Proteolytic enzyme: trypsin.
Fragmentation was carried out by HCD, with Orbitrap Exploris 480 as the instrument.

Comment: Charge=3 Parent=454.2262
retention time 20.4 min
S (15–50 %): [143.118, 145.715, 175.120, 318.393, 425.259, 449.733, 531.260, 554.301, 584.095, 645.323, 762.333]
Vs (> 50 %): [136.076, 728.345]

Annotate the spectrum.
m/z 175.120: y1 +R
m/z 425.259: y3 +LH
m/z 554.301: y4 +E
m/z 728.345: y5 +C[Propionamide]
m/z 449.733: y7^2 +GL
m/z 531.260: y8^2 +Y
m/z 136.076: imm. Y

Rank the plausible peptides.
EAVYGLC[Propionamide]ELHR (good)

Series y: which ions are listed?
y1, y3, y4, y5, y7 and y8.